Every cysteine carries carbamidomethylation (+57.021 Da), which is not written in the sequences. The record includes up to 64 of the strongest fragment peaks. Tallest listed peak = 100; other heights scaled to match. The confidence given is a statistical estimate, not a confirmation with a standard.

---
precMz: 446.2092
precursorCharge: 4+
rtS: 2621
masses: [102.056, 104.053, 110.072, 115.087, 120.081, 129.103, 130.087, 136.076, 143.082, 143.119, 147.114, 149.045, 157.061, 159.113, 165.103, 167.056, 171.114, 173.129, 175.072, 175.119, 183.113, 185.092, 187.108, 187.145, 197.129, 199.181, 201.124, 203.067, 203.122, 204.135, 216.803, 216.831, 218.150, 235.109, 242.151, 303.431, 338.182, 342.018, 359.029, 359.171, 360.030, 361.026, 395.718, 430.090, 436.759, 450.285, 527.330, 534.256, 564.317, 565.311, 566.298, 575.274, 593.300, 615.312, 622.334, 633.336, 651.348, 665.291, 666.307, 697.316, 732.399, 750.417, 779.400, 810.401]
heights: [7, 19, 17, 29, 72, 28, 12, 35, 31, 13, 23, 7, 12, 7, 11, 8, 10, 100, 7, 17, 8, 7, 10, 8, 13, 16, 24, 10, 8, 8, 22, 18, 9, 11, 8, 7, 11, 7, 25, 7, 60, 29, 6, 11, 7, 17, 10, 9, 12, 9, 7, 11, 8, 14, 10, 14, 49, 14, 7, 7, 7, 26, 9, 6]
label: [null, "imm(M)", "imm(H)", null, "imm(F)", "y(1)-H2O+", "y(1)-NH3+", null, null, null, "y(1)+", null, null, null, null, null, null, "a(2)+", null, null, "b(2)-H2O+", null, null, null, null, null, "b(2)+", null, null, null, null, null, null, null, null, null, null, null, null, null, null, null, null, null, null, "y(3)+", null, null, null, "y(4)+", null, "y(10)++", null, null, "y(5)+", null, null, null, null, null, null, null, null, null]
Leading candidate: SLSDMVHSDTSGDFRK [probable]
Modified residues: none | Formula: C73H116N22O28S | Calculated monoisotopic mass: 1780.8050 Da | Error: +1.5 ppm | Protein: Annexin A13 (Anxa13, Q99JG3) | Residues: 295-310 | Protein's organism: Mus musculus | Order not fixed by the main ion series: S1-L2, S3-V6, H7-S11, F14-R15

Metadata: Organisms in this study: Homo sapiens and Mus musculus. Metagenome-informed metaproteomics of stool and mucosa was used to profile host, dietary and microbial proteins together in mice and humans under colonization, diet changes, antibiotic perturbation and inflammation. These runs are mouse stool samples taken at different days of an antibiotic (ampicillin) perturbation. Digest: trypsin. Fragmentation mode: HCD.